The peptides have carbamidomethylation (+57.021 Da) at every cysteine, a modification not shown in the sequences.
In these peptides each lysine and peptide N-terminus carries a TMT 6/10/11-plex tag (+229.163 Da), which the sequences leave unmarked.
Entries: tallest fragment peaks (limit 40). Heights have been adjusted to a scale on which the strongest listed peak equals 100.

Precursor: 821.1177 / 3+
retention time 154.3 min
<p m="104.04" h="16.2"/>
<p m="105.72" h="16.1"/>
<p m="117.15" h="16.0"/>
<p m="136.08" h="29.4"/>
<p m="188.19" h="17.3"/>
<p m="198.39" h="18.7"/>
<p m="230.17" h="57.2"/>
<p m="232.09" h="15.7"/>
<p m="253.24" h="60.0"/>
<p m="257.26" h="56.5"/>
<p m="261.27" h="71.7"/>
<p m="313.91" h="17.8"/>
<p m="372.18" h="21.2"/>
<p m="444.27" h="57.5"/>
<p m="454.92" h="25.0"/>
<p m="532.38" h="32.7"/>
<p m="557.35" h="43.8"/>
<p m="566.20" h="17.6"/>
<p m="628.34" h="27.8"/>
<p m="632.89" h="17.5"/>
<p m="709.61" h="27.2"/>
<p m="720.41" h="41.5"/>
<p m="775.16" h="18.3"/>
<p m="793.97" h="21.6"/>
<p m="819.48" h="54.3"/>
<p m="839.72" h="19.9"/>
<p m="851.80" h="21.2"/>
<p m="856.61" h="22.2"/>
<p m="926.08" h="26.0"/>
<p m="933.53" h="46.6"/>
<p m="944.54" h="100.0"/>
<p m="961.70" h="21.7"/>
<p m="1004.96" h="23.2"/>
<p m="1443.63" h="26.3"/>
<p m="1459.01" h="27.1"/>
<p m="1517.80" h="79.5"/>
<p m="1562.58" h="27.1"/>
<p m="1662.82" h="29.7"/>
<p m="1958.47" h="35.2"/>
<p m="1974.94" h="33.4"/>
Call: VDLYVNNELLDPAEDKR, 90%
PTMs: only the fixed ones
Formula: C103[13C]8H179N25[15N]2O35
Error: +1.9 ppm
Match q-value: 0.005
From protein: Ubiquitin carboxyl-terminal hydrolase 9/24 (MGAL_10B029378, A0A8B6BZS0)
Species: Mytilus galloprovincialis
Residues whose order the peaks leave open: V1-D2, N7-D11, P12-D15, K16-R17
Explained peaks: immonium Y 136.08 | whole tag 230.17 | b2 444.27 | y2 532.38 | b3 557.35 | b4 720.41 | b5 819.48 | b6 933.53 | y6 944.54 | b11 1517.80

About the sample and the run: Organism of origin: Mytilus galloprovincialis. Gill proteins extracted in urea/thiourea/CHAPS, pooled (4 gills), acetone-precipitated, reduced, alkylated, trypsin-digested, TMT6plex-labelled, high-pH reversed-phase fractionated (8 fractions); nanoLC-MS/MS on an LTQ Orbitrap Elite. Cleavage enzyme: trypsin. Recorded on LTQ Orbitrap Elite.